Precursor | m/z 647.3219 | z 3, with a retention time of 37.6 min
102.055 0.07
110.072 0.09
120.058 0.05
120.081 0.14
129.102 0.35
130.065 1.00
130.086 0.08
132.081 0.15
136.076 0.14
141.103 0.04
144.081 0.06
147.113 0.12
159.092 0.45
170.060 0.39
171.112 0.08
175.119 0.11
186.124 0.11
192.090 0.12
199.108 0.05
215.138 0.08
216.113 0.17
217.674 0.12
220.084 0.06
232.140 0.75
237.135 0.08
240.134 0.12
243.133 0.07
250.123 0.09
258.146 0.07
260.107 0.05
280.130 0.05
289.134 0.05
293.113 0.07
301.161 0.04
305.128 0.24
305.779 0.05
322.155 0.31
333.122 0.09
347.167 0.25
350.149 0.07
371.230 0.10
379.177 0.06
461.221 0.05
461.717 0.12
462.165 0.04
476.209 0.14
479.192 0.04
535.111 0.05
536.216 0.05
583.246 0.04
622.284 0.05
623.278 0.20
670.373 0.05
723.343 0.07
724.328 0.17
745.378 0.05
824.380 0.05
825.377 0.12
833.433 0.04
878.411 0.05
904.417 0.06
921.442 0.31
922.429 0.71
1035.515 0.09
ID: WYEIEK[+57.0215]IPTTFENGR
Reliability: low
Next best: WYEIE[+57.0215]KIPTTFENGR (very low)
Positional isomers that this scan does not fully resolve.
Observed mass: 1938.944 Da
Fragment ions for the leading candidate:
m/z 232.140: y2
m/z 159.092: Imm-W
m/z 921.442: y8
m/z 322.155: a2
m/z 136.076: Imm-Y
m/z 120.081: Imm-F
m/z 175.119: y1
m/z 350.149: b2
m/z 102.055: Imm-E
m/z 723.343: y6
m/z 904.417: y8-NH3
m/z 461.221: y8++
m/z 479.192: b3

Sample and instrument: The sample was prepared from Homo sapiens. The study characterises the protein composition of HDL particles isolated from plasma of non-diabetic hemodialysis patients and compares it with HDL from healthy potential kidney donors. Label-free quantification identifies HDL proteins that are more or less abundant in hemodialysis patients. Experimental condition: material: HDL from plasma; clinical group: healthy control (potential kidney donor). Proteolysis was carried out with trypsin. Recorded on Q Exactive.